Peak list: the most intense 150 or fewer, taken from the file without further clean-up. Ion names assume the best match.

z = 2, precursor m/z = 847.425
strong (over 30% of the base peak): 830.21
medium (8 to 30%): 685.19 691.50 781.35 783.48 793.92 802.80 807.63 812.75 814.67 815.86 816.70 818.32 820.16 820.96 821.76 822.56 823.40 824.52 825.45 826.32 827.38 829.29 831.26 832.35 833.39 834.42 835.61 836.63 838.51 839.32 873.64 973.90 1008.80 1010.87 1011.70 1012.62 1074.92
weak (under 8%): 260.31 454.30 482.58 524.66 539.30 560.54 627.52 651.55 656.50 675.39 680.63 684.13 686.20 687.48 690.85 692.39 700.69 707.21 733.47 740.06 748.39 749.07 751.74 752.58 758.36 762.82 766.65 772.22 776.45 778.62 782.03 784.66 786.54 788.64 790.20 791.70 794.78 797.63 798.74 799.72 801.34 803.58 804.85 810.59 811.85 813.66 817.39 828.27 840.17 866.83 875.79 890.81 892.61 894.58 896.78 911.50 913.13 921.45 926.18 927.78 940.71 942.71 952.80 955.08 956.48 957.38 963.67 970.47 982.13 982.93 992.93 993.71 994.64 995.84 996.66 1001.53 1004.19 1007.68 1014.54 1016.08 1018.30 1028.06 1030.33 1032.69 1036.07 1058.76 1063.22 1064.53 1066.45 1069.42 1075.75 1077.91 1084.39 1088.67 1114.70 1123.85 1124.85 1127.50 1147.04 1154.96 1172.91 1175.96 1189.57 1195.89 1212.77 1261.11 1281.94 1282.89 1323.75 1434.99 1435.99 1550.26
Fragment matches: 482.58 [b5-H2O], 802.80 [y7], 821.76 [b8], 838.51 [precursor-H2O++], 873.64 [y8], 892.61 [b9], 1007.68 [b10], 1010.87 [y9], 1123.85 [y10], 1281.94 [y12], 1282.89 [y12 iso1], 1434.99 [b14], 1435.99 [b14 iso1]
Best candidate: TPDVSAIHADQSPDLK
Assignment confidence: 0.90
Elemental formula: C72H116N20O27 | Monoisotopic mass: 1692.8319 Da | Matched intensity: 11% | Neutral mass: 1692.835 Da | Order not fixed by the main ion series: T1-V4, S5-A6, Q11-D14, L15-K16

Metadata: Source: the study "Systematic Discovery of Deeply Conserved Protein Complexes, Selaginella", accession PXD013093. Source species: Selaginella moellendorffii. Sample details: run type: fraction series; material: green tissue; extract: native protein extract, size exclusion chromatography; fraction: SEC fraction 20. The proteins had been digested by trypsin. The measurements were made on Orbitrap Fusion Lumos. Fragment m/z values are accurate only to about 0.5.